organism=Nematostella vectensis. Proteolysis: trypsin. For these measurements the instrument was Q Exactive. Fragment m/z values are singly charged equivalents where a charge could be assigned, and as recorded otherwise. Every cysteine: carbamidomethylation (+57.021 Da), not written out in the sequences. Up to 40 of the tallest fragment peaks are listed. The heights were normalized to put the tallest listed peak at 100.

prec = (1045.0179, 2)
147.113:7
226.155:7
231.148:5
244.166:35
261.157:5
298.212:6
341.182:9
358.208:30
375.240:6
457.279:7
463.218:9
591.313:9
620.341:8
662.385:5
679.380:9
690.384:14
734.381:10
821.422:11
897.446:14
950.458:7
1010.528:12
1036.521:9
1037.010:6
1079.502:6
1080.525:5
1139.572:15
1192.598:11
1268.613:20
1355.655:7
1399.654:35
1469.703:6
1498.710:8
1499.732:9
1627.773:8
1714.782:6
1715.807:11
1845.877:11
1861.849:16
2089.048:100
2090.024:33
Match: KVFSEVMEELYNYVNPK [99%]
PTMs: none
Chemical formula: C96H145N21O29S
Error: -1.2 ppm
Bonds covered: 15 of 16
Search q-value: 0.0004
Organism: Nematostella vectensis
Observed mass: 2088.021 Da
Peak labels: 147.113 = y1, 226.155 = y2-H2O, 244.166 = y2, 341.182 = y3-NH3, 358.208 = y3, 375.240 = b3, 457.279 = y4, 463.218 = VFSE internal, 591.313 = b5, 620.341 = y5, 662.385 = a6, 690.384 = b6, 734.381 = y6, 821.422 = b7, 897.446 = y7, 950.458 = b8, 1010.528 = y8, 1079.502 = b9, 1139.572 = y9, 1192.598 = b10, 1268.613 = y10, 1355.655 = b11, 1399.654 = y11, 1469.703 = b12, 1498.710 = y12, 1627.773 = y13, 1714.782 = y14, 1845.877 = b15, 1861.849 = y15